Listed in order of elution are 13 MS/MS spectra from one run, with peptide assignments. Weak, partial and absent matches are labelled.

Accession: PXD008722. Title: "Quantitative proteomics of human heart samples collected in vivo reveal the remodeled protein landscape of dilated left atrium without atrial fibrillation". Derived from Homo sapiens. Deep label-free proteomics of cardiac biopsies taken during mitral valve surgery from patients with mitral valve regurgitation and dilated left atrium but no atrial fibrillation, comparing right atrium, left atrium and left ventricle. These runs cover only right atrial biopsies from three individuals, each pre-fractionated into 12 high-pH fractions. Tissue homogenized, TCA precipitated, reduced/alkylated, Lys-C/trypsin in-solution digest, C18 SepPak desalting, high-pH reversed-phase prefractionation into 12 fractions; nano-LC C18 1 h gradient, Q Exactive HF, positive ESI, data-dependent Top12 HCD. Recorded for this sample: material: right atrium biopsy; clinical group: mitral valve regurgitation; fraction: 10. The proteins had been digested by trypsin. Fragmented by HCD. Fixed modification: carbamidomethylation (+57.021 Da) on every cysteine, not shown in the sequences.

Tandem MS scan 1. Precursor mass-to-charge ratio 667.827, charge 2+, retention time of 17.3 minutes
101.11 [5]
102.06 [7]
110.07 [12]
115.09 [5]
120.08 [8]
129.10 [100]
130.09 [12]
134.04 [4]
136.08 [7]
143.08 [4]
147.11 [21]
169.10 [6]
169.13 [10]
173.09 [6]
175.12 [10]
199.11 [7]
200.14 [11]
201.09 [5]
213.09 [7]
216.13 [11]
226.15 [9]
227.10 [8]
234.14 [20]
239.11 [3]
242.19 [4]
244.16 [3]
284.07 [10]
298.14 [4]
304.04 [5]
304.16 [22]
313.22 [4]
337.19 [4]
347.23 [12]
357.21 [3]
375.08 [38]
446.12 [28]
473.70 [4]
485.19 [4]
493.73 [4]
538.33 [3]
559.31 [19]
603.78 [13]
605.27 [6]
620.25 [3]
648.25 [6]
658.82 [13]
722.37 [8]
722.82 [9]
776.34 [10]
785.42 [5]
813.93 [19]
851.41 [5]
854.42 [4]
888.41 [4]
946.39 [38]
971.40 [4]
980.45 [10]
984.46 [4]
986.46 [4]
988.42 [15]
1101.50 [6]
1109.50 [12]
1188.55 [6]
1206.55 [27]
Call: KPEEEYPDLSK (confidence 99%)
Modifications: none
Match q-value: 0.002
Protein: Creatine kinase M-type (CKM, P06732)
Species: Homo sapiens
Precursor neutral mass: 1333.639 Da
Peptide ends: one end was not made by the enzyme
Order taken from the database: P7-D8
Fragment matches: 129.10 = y1-H2O+; 1206.55 = y10+; 147.11 = y1+; 234.14 = y2+; 559.31 = y5+; 988.42 = b8+; 603.78 = y10++; 658.82 = precursor-H2O++; 130.09 = y1-NH3+; 347.23 = y3+; 1109.50 = y9+; 216.13 = y2-H2O+; 776.34 = b6+; 980.45 = y8+; 226.15 = b2+; 722.37 = y6+; 136.08 = Y immonium; 102.06 = E immonium; 1101.50 = b9+; 648.25 = int(PEEEY); 1188.55 = b10+; 101.11 = a1+; 851.41 = y7+; 337.19 = b3-H2O+; 971.40 = b8-NH3+; 485.19 = int(PEEE); 298.14 = b5-H2O++

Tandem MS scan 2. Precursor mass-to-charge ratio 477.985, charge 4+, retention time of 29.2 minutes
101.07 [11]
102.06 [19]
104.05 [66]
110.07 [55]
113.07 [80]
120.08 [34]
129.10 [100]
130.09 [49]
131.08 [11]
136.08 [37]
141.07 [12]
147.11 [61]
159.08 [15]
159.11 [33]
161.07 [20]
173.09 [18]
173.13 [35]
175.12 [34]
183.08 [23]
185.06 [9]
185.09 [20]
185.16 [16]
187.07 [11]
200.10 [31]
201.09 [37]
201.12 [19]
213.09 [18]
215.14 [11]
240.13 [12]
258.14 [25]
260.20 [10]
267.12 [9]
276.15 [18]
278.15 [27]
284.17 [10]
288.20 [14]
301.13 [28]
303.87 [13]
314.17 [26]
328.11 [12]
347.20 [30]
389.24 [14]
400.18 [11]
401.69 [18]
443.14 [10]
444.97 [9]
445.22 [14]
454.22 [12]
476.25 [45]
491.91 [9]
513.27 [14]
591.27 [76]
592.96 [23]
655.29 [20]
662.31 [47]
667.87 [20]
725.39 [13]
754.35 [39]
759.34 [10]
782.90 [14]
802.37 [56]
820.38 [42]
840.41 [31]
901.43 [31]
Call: MPDDDGGDRIKGYVIEK isolated at M+1 (confidence 99%)
Modifications: none
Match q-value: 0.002
Protein: Titin (TTN, Q8WZ42)
Species: Homo sapiens
Precursor neutral mass: 1907.911 Da (M+1 peak)
Order taken from the database: G6-V14
Fragment matches: 129.10 = y1-H2O+; 104.05 = M immonium; 147.11 = y1+; 130.09 = y1-NH3+; 136.08 = Y immonium; 840.41 = y15++; 258.14 = y2-H2O+; 592.96 = y16+++; 667.87 = y12++; 102.06 = E immonium; 276.15 = y2+; 389.24 = y3+; 445.22 = y16++++ isotope; 782.90 = y14++; 725.39 = y13++; 328.11 = int(PDD); 443.14 = int(PDDD); 444.97 = y16++++

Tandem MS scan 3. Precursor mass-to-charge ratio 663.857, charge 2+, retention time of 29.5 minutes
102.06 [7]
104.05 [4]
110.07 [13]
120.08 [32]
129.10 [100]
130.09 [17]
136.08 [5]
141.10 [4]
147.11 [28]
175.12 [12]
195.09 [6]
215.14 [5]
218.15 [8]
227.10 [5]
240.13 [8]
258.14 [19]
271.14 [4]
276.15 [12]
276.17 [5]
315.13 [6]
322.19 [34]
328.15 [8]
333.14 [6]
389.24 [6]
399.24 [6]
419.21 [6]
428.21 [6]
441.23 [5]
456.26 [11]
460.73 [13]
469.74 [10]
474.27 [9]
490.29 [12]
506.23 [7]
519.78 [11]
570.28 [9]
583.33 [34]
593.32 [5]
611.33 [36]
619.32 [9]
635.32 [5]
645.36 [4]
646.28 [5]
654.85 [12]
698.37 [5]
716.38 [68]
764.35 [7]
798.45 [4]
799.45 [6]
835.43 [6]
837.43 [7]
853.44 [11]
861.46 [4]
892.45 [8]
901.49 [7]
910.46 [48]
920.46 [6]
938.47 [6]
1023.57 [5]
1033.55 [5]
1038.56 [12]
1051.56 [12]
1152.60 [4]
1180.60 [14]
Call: [Formyl]-LFKGHPETLEK (confidence 90%)
Modifications: formylation on the N-terminus
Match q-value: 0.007
Protein: Myoglobin (MB, P02144)
Species: Homo sapiens
Precursor neutral mass: 1325.699 Da
Order taken from the database: P6-E7
Fragment matches: 129.10 = y1-H2O+; 716.38 = y6+; 910.46 = y8+; 611.33 = b5+; 583.33 = a5+; 120.08 = F immonium; 147.11 = y1+; 258.14 = y2-H2O+; 130.09 = y1-NH3+; 1180.60 = b10+; 460.73 = b8-H2O++; 110.07 = H immonium; 276.15 = y2+; 490.29 = y4+; 1051.56 = b9+; 654.85 = precursor-H2O++; 1038.56 = y9+; 519.78 = y9++; 853.44 = y7+; 456.26 = b4-H2O+; 469.74 = b8++; 570.28 = int(PETLE); 474.27 = b4+; 892.45 = y8-H2O+; 328.15 = int(PET); 102.06 = E immonium; 837.43 = b7+; 835.43 = y7-H2O+; 419.21 = b7++; 389.24 = y3+; 920.46 = b8-H2O+; 195.09 = int(GH); 399.24 = b3-H2O+; 938.47 = b8+; 593.32 = y10++; 698.37 = y6-H2O+; 1033.55 = b9-H2O+; 441.23 = int(PETL); 227.10 = int(PE); 1023.57 = a9+; 276.17 = int(FK); 215.14 = int(TL); 271.14 = b2-H2O+; 1152.60 = a10+

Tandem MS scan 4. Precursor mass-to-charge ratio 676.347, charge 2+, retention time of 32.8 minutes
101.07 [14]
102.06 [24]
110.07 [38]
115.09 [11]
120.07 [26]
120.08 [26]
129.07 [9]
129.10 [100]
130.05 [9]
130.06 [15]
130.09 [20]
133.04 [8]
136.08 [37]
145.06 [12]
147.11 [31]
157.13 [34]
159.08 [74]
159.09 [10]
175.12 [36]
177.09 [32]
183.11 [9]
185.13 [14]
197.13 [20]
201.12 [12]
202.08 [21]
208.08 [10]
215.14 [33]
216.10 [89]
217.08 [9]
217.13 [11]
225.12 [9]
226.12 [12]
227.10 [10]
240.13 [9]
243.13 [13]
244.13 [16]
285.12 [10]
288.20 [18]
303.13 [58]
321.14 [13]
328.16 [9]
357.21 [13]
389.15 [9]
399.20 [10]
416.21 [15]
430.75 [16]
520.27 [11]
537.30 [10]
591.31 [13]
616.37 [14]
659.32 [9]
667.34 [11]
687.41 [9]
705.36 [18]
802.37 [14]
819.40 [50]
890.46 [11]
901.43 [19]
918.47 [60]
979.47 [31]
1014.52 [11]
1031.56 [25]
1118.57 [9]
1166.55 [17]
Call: KDLYANNVLSGGT (confidence 99%)
Modifications: none
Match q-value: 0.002
Precursor neutral mass: 1350.679 Da
Peptide ends: one end was not made by the enzyme
Order taken from the database: K1-D2
Fragment matches: 216.10 = y3-H2O+; 159.08 = y2-H2O+; 918.47 = b8+; 303.13 = y4-H2O+; 819.40 = b7+; 136.08 = Y immonium; 177.09 = y2+; 120.07 = y1+; 1031.56 = b9+; 102.06 = y1-H2O+; 202.08 = int(SGG); 901.43 = b8-NH3+; 705.36 = b6+; 244.13 = b2+; 416.21 = y5-H2O+; 802.37 = b7-NH3+; 321.14 = y4+; 357.21 = b3+; 591.31 = b5+; 201.12 = int(LS); 226.12 = b2-H2O+; 145.06 = int(SG); 667.34 = precursor-H2O++; 520.27 = b4+; 1014.52 = b9-NH3+; 399.20 = int(ANNV); 227.10 = b2-NH3+; 328.16 = int(NNV); 1118.57 = b10+; 183.11 = int(LS-H2O)

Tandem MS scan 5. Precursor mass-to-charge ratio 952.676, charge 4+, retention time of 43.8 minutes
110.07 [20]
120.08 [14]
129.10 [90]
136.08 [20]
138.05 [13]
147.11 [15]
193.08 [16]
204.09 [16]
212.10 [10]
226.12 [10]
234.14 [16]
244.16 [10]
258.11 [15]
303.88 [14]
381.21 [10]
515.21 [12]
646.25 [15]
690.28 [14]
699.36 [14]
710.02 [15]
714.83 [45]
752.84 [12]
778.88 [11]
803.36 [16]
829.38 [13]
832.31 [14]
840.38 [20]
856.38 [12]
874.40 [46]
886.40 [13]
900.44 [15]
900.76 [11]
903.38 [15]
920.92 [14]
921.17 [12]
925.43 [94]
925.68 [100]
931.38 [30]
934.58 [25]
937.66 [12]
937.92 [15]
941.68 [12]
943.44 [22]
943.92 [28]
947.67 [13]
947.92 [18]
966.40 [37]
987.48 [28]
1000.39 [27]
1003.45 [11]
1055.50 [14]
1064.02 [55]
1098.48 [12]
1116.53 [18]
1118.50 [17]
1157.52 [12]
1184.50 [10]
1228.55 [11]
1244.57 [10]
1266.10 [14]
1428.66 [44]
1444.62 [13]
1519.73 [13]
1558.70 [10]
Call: LAGDM[Oxidation]GELALEGAEGQVEGSAPDKEAGNQPQSSDGTTSS isolated at M+1 (confidence 90%)
Modifications: oxidation on M5
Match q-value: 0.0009
Protein: cAMP-dependent protein kinase inhibitor gamma (PKIG, Q9Y2B9)
Species: Homo sapiens
Precursor neutral mass: 3806.675 Da (M+1 peak)
Order taken from the database: L1-E7, G12-A13, E14-Q16, V17-Q29, P30-T37
Fragment matches: 874.40 = b9+; 966.40 = y10+; 987.48 = b10+; 1116.53 = b11+; 947.92 = precursor-H2O++++; 193.08 = y2+; 803.36 = b8+; 690.28 = b7+; 856.38 = b9-H2O+; 1244.57 = b13+; 1558.70 = b16+

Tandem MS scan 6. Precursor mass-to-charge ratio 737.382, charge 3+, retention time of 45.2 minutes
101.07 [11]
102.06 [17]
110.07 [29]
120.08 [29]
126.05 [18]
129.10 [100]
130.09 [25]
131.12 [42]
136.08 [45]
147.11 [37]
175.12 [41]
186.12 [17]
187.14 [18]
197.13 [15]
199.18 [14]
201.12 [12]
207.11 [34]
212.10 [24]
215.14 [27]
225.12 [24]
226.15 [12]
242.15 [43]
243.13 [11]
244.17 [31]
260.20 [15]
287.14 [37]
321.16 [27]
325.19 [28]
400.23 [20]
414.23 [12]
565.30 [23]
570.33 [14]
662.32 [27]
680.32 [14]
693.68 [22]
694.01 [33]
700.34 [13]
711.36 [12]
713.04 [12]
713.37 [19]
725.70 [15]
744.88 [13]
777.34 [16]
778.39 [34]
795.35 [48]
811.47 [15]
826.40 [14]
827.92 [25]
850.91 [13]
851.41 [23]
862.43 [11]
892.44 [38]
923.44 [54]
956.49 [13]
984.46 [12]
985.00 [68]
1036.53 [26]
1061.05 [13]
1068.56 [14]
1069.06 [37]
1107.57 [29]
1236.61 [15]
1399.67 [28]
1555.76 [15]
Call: LQGKEVGVYEALKDDSW[Dioxidation]LK (confidence 90%)
Modifications: dioxidation on W17
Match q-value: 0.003
Protein: Malate dehydrogenase, cytoplasmic (MDH1, P40925)
Species: Homo sapiens
Precursor neutral mass: 2209.124 Da
Order taken from the database: L1-Q2, G7-V8, S16-W17
Fragment matches: 129.10 = y1-H2O+; 985.00 = y17++; 923.44 = y7+; 795.35 = y6+; 136.08 = Y immonium; 242.15 = b2+; 892.44 = y15++; 147.11 = y1+; 778.39 = y13++; 1107.57 = y9+; 1399.67 = y11+; 1036.53 = y8+; 827.92 = y14++; 130.09 = y1-NH3+; 225.12 = b2-NH3+; 565.30 = y4+; 186.12 = int(GK); 102.06 = E immonium; 777.34 = y6-H2O+; 1236.61 = y10+; 260.20 = y2+; 811.47 = b8+; 1555.76 = y13+; 680.32 = y5+; 956.49 = y16++; 700.34 = y11++; 414.23 = int(GKEV); 101.07 = Q immonium

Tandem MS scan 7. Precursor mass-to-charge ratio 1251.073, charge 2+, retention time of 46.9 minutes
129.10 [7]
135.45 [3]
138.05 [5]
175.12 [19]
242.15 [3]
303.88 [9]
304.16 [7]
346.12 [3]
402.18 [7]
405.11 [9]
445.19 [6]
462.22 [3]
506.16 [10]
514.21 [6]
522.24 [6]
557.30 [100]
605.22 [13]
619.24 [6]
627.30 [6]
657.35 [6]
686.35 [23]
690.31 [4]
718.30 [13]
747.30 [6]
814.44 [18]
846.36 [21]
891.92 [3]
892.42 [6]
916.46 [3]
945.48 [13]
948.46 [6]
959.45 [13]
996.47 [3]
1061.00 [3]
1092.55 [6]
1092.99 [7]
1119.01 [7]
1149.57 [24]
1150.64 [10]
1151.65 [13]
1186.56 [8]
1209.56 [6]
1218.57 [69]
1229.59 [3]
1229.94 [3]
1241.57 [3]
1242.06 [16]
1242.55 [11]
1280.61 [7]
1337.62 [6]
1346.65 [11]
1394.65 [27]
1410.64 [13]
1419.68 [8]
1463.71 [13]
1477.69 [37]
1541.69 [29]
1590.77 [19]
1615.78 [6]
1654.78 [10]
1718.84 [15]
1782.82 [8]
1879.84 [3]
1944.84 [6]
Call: VTDECIQIM[Oxidation]GGMGFMKEPGVER isolated at M+1 (confidence 99%)
Modifications: oxidation on M9
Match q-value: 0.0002
Protein: Very long-chain specific acyl-CoA dehydrogenase, mitochondrial (ACADVL, P49748)
Species: Homo sapiens
Precursor neutral mass: 2500.131 Da (M+1 peak)
Order taken from the database: V1-D3, P18-V20
Fragment matches: 557.30 = y5+; 1218.57 = precursor-CH4SO++; 1477.69 = y14-CH4SO+; 1541.69 = y14+; 1394.65 = y13+; 1149.57 = y10+; 686.35 = y6+; 846.36 = b7+; 1590.77 = y15-CH4SO+; 175.12 = y1+; 814.44 = y7+; 1242.06 = precursor-NH3++; 1718.84 = y16-CH4SO+; 945.48 = y8+; 718.30 = b6+; 605.22 = b5+; 959.45 = b8+; 506.16 = int(TDEC); 1654.78 = y15+; 405.11 = int(DEC); 1782.82 = y16+; 1092.99 = y19++; 304.16 = y2+; 1280.61 = y11+; 402.18 = int(CIQ); 948.46 = y17++; 1092.55 = y9+; 892.42 = y16++ isotope; 445.19 = b4+; 1337.62 = y12+; 690.31 = a6+; 346.12 = int(TDE); 242.15 = int(IQ); 891.92 = y16++; 916.46 = y17-CH4SO++; 1061.00 = y19-CH4SO++; 1879.84 = b17-CH4SO+; 1241.57 = precursor-H2O++

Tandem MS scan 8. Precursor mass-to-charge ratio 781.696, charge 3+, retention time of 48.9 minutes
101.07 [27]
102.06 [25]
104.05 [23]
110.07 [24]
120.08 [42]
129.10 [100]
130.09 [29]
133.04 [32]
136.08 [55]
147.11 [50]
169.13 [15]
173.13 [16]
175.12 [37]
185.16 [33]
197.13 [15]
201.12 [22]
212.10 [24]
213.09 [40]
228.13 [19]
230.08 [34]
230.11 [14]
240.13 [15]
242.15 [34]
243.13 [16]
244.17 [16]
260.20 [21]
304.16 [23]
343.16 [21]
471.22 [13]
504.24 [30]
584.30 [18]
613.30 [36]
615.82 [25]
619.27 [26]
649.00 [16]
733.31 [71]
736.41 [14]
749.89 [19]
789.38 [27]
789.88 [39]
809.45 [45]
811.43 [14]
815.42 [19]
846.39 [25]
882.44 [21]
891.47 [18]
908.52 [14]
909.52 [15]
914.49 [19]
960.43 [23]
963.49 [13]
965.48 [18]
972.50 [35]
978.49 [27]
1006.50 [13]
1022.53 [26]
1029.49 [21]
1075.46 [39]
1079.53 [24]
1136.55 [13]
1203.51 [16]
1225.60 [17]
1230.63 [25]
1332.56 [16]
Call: NDLQLQVQ[Deamidated]AEQDNLNDAEER (confidence 65%); else NDLQLQVQAEQDNLNDAEER isolated at M+1 (confidence 25%); else NDLQLQ[Deamidated]VQAEQDNLNDAEER (confidence 5%)
Protein: Myosin-6 (MYH6, P13533)
Species: Homo sapiens
Precursor neutral mass: 2342.066 Da
Fragment matches for the leading candidate: 733.31 = y6+; 1075.46 = y9+; 175.12 = y1+; 230.08 = b2+; 504.24 = y4+; 101.07 = Q immonium; 619.27 = y5+; 102.06 = E immonium; 846.39 = y7+; 304.16 = y2+; 960.43 = y8+; 343.16 = b3+; 584.30 = b5+; 1203.51 = y10+; 1332.56 = y11+; 811.43 = b7+; 471.22 = b4+

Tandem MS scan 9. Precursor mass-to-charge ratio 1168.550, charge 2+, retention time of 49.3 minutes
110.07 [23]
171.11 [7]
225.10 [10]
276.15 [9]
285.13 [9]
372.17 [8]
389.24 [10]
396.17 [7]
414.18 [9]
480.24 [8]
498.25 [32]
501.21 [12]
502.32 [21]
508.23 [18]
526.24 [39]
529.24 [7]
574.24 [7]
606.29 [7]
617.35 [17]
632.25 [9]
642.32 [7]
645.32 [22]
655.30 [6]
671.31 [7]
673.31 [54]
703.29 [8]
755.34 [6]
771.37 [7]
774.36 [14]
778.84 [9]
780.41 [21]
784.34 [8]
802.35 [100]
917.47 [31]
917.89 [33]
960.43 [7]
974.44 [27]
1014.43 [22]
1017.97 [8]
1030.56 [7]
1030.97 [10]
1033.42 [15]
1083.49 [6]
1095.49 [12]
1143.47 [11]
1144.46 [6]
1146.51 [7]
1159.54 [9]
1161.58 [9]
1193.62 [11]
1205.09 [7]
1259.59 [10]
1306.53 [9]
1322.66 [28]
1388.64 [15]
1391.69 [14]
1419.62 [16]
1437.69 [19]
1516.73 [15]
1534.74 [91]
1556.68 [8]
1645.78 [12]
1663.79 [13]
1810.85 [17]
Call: VAMSHFEPN[Deamidated]EYIHYDLLEK (confidence 99%)
Modifications: deamidation on N9
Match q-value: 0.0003
Protein: Aconitate hydratase, mitochondrial (ACO2, Q99798)
Species: Homo sapiens
Precursor neutral mass: 2335.085 Da
Order taken from the database: V1-A2, S4-H5
Fragment matches: 802.35 = b7+; 1534.74 = y12+; 673.31 = b6+; 526.24 = b5+; 917.89 = b15++; 498.25 = a5+; 917.47 = y7+; 1322.66 = y10+; 974.44 = b16++; 110.07 = H immonium; 1014.43 = b9+; 645.32 = a6+; 502.32 = y4+; 780.41 = y6+; 1437.69 = y11+; 508.23 = b5-H2O+; 1810.85 = y14+; 617.35 = y5+; 1419.62 = b12+; 1516.73 = y12-H2O+; 774.36 = a7+; 1663.79 = y13+; 1095.49 = b18++; 1645.78 = y13-H2O+; 501.21 = int(SHFE); 1193.62 = y9+; 1143.47 = b10+; 225.10 = int(SH); 389.24 = y3+; 1030.97 = b17++; 1306.53 = b11+; 285.13 = int(HF); 778.84 = b13++; 414.18 = int(HFE); 1159.54 = precursor-H2O++; 276.15 = y2+; 1556.68 = b13+; 784.34 = b7-H2O+; 1017.97 = y16++; 372.17 = int(SHF); 529.24 = int(IHYD); 396.17 = int(HFE-H2O); 171.11 = b2+; 1030.56 = y8+; 655.30 = b6-H2O+; 755.34 = int(PN[Deamidated]EYIH); 1083.49 = y17++

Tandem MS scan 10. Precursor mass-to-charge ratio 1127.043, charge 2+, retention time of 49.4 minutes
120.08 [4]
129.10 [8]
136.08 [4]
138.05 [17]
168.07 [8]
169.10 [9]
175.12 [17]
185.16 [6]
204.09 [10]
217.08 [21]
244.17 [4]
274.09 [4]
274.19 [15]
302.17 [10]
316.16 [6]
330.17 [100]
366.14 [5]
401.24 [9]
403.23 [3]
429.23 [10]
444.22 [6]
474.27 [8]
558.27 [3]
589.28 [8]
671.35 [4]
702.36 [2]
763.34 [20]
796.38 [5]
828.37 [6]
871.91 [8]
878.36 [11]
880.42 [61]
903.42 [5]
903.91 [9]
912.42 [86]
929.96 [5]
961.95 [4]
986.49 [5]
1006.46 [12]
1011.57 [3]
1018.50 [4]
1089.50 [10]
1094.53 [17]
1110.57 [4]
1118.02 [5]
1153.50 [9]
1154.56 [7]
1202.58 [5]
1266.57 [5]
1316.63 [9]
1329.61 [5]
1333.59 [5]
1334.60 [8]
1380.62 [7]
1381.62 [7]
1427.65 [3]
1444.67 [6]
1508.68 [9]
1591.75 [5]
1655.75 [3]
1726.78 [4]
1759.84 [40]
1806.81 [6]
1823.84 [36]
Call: TDLVPAFQNLM[Oxidation]KDCEAEVR isolated at M+1 (confidence 99%)
Modifications: oxidation on M11
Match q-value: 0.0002
Protein: Serine/threonine-protein phosphatase 2A 65 kDa regulatory subunit A alpha isoform (PPP2R1A, P30153)
Species: Homo sapiens
Precursor neutral mass: 2252.071 Da (M+1 peak)
Order taken from the database: T1-D2, C14-E15
Fragment matches: 330.17 = b3+; 912.42 = y15++; 880.42 = y15-CH4SO++; 1759.84 = y15-CH4SO+; 1823.84 = y15+; 217.08 = b2+; 763.34 = y6+; 1094.53 = precursor-CH4SO++; 175.12 = y1+; 274.19 = y2+; 1006.46 = y8+; 878.36 = y7+; 1089.50 = y9-CH4SO+; 429.23 = b4+; 302.17 = a3+; 1316.63 = y11-CH4SO+; 903.91 = y15-NH3++; 401.24 = a4+; 169.10 = int(PA); 1153.50 = y9+; 1508.68 = y12+; 474.27 = y4+; 1381.62 = y11+ isotope; 1380.62 = y11+; 444.22 = int(PAFQ); 828.37 = y13++; 316.16 = int(PAF); 1806.81 = y15-NH3+; 1266.57 = y10+; 903.42 = y15-H2O++; 796.38 = y13-CH4SO++; 1118.02 = precursor-NH3++; 1202.58 = y10-CH4SO+; 929.96 = y16-CH4SO++; 986.49 = b9+; 1591.75 = y13-CH4SO+; 961.95 = y16++; 120.08 = F immonium; 671.35 = int(PAFQNL); 1018.50 = y17++; 1726.78 = y14+; 403.23 = y3+; 1655.75 = y13+; 558.27 = int(PAFQN)

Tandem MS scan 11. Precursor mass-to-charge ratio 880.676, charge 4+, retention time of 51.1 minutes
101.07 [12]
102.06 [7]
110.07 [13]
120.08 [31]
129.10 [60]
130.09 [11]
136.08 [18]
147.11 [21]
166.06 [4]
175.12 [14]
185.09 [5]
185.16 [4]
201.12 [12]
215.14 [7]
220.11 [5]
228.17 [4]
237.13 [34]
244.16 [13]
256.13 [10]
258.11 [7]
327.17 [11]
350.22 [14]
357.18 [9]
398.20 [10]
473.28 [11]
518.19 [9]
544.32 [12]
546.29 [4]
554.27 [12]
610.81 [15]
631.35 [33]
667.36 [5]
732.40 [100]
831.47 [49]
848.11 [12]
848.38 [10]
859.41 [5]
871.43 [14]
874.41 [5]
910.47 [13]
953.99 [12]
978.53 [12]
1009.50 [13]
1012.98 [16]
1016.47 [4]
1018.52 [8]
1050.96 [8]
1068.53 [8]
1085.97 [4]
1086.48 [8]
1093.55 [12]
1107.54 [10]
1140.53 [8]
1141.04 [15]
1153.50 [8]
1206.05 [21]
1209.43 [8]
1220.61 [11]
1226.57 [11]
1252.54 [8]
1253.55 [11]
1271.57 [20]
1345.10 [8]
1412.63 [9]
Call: VHLAEKGDGAELIW[Dioxidation]DKDDPSAM[Oxidation]DFVTSAANLR (confidence 35%)
Precursor neutral mass: 3518.675 Da
Fragment matches: 732.40 = y7+; 831.47 = y8+; 237.13 = b2+; 631.35 = y6+; 120.08 = F immonium; 1271.57 = b23++; 1012.98 = b18++; 610.81 = b12++; 1141.04 = b21++ isotope; 175.12 = y1+; 350.22 = b3+; 110.07 = H immonium; 554.27 = b11++; 544.32 = y5+; 978.53 = y9+; 201.12 = int(VT); 1093.55 = y10+; 473.28 = y4+; 1107.54 = b11+; 256.13 = int(PSA); 1412.63 = y26-H2O++; 518.19 = int(PSAM[Oxidation]D); 1140.53 = b21++; 1345.10 = b24++; 102.06 = E immonium; 258.11 = int(GAE); 185.09 = int(PS); 667.36 = b13++; 1016.47 = b28+++

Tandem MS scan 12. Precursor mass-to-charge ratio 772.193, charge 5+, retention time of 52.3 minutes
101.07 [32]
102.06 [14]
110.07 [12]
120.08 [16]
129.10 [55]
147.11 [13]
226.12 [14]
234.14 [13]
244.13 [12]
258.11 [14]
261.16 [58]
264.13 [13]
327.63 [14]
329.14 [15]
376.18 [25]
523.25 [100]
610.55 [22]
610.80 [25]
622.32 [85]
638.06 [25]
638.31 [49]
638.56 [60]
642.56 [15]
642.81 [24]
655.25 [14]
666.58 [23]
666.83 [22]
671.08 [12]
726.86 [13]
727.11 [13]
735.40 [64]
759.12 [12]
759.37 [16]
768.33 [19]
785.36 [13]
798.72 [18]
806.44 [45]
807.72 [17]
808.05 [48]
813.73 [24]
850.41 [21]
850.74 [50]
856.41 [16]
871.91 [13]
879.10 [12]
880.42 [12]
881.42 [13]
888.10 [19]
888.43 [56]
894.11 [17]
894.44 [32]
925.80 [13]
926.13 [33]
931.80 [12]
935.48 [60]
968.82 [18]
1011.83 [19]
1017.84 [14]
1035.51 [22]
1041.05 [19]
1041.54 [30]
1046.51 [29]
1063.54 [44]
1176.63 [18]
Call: QYEHNIINYKNNIDKLEGDHQLIQEALVFDNK isolated at M+1 (confidence 90%)
Modifications: none
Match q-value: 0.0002
Protein: Alpha-actinin-2 (ACTN2, P35609)
Species: Homo sapiens
Precursor neutral mass: 3855.929 Da (M+1 peak)
Order taken from the database: Q1-I6, I7-D14, K15-H20
Fragment matches: 523.25 = y4+; 622.32 = y5+; 735.40 = y6+; 935.48 = y8+; 261.16 = y2+; 129.10 = y1-H2O+; 806.44 = y7+; 1063.54 = y9+; 101.07 = a1+; 894.44 = b22+++ isotope; 1046.51 = y9-NH3+; 376.18 = y3+; 813.73 = b20+++; 768.33 = b6-NH3+; 1176.63 = y10+; 894.11 = b22+++; 856.41 = b21+++; 120.08 = F immonium; 329.14 = int(QEA); 655.25 = b5-NH3+; 258.11 = int(QE); 327.63 = b5-H2O++; 102.06 = E immonium; 785.36 = b6+; 871.91 = b14-NH3++; 881.42 = b7-NH3+; 147.11 = y1+; 264.13 = a2+; 880.42 = b14++; 110.07 = H immonium; 931.80 = b23+++; 244.13 = y2-NH3+

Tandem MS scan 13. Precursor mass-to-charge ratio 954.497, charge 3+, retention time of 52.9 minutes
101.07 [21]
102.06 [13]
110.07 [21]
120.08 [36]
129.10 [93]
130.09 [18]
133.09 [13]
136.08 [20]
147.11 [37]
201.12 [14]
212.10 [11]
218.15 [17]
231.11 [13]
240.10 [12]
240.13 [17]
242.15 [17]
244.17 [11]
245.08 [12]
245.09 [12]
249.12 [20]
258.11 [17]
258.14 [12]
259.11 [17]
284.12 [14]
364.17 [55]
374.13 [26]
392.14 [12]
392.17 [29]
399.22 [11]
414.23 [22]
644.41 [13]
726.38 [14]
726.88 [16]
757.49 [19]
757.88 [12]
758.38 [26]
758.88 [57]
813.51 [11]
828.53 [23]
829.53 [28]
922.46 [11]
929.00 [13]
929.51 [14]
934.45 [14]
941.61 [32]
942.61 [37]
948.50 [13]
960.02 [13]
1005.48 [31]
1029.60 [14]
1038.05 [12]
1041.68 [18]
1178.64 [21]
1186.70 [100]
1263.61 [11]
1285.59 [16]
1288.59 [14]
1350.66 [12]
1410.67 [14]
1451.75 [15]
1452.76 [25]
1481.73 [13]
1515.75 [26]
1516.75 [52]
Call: KLGN[Deamidated]NCVFAPADVTSEKDVQTALALAK (confidence 75%); else KLGNN[Deamidated]CVFAPADVTSEKDVQTALALAK (confidence 10%)
Positional isomers that this scan does not fully resolve.
Protein: 3-hydroxyacyl-CoA dehydrogenase type-2 (HSD17B10, Q99714)
Species: Homo sapiens
Precursor neutral mass: 2860.469 Da
Fragment matches for the leading candidate: 129.10 = y1-H2O+; 147.11 = y1+; 120.08 = F immonium; 1005.48 = b9+; 414.23 = b4+; 101.07 = Q immonium; 130.09 = y1-NH3+; 218.15 = y2+; 1029.60 = y10+; 934.45 = b8+; 201.12 = y2-NH3+; 1288.59 = b12+; 102.06 = E immonium; 948.50 = precursor-H2O+++; 929.00 = y18++; 1038.05 = y20++